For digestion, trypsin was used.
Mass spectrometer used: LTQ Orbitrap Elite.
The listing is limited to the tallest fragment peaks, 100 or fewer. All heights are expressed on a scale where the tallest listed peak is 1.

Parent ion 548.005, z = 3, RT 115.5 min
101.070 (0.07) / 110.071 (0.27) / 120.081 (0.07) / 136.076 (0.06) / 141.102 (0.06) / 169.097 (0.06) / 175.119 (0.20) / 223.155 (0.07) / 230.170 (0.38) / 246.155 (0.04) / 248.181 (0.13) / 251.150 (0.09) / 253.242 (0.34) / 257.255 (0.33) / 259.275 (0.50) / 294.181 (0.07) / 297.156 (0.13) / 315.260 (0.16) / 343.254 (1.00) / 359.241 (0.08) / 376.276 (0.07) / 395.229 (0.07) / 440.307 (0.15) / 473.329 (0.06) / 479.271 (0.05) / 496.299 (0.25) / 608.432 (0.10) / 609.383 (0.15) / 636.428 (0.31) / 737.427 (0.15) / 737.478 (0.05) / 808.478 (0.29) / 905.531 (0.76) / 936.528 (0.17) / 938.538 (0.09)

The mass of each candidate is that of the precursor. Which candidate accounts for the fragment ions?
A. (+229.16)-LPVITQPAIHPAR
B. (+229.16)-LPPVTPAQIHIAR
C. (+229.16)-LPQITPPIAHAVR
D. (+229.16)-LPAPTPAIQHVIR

B, which is (+229.16)-LPPVTPAQIHIAR.

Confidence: 0.99
Fragment assignments: b1 = 343.25; y8 = 905.53; cleaved tag = 230.17; b4 = 636.43; y7 = 808.48; Imm-H = 110.07; y4 = 496.30; y1 = 175.12; a1 = 315.26; y5 = 609.38; b2 = 440.31; PAQ internal = 297.16; a4 = 608.43; IH internal = 251.15; y3 = 359.24; IH-CO internal = 223.16; PPVT internal = 395.23; PPV internal = 294.18; Imm-Q = 101.07; PA-CO internal = 141.10; PA internal = 169.10; b5 = 737.48; y4-NH3 = 479.27; y2 = 246.16